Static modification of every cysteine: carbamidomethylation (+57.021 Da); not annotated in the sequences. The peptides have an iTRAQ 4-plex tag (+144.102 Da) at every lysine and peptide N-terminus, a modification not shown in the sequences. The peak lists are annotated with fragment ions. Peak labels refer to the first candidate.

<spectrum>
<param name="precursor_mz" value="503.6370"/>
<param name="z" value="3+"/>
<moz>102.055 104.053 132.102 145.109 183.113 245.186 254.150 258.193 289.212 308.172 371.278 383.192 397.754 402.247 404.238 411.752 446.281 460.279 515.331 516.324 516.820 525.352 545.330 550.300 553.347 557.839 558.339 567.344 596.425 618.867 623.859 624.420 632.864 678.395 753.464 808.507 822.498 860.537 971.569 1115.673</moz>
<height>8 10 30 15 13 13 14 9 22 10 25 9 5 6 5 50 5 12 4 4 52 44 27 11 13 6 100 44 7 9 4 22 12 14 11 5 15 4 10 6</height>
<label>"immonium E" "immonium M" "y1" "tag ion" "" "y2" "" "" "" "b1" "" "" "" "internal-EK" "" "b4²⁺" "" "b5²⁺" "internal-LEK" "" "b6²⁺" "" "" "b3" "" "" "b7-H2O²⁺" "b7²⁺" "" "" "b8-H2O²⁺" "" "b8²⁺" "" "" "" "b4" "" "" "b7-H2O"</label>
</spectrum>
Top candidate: YLEKPITMLL 99%
Formula: C66[13C]6H121N13[15N]2O17S
Precursor mass error: -2.4 ppm
Matched intensity: 59%
Bond coverage: 8 of 9
From protein: Dihydrolipoyllysine-residue acetyltransferase component of pyruvate dehydrogenase complex, mitochondrial (Dlat, Q8BMF4)
Position in protein: 633-642
Measured neutral mass: 1507.889 Da
Order taken from the database: L2-E3

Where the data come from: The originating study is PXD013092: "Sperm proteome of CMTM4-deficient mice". The sample was prepared from Mus musculus. Sample details: material: sperm; itraq mix: Cmtm4 knockout and wild type. The proteins underwent trypsin digestion. Tandem mass spectra were obtained on Q Exactive.